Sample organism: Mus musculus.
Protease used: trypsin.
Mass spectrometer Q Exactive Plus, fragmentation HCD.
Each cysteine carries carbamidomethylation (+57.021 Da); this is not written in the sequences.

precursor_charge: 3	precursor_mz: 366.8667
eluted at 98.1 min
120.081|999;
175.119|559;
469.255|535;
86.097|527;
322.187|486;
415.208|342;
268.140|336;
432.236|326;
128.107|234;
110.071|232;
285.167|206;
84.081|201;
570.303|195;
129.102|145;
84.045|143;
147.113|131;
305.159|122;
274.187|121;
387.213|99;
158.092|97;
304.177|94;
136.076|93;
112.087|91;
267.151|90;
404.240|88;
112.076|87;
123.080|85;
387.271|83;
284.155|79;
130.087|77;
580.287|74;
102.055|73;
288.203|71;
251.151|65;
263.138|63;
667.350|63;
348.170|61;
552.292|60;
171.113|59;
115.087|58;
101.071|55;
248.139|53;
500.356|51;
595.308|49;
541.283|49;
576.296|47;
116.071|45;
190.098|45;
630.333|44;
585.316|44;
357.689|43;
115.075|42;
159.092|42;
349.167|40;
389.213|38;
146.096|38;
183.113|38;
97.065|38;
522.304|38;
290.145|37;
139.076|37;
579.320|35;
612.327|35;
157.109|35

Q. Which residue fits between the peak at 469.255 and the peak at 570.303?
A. The distance between the peaks is 101.048, which fits the residue mass of threonine (T), 101.048.

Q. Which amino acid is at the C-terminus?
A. Arginine, R.

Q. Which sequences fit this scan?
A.
#1 QRFPTFFR - confident, 99%

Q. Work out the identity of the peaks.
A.
immonium Q-NH3 84.05
a1+ 101.07
immonium R-NH3 112.09
immonium F 120.08
y1-H2O+ 157.11
y1-NH3+ 158.09
y1+ 175.12
b2-NH3+ 268.14
b2+ 285.17
y2-H2O+ 304.18
y2-NH3+ 305.16
y2+ 322.19
a3+ 404.24
b3-NH3+ 415.21
b3+ 432.24
y3+ 469.26
y4-H2O+ 552.29
y4+ 570.30
b5-H2O+ 612.33
b5+ 630.33
y5+ 667.35

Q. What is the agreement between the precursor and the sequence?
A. The calculated m/z equals 366.8663; accordingly, the error equals +1.1 ppm.

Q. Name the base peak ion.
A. The ion immonium F accounts for m/z 120.081: the immonium ion of phenylalanine.

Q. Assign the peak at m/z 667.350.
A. Ion y5+ is the peak at m/z 667.350: the last 5 residues (PTFFR), charge 1+.

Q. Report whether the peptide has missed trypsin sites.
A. Number missed: 1, directly after R2.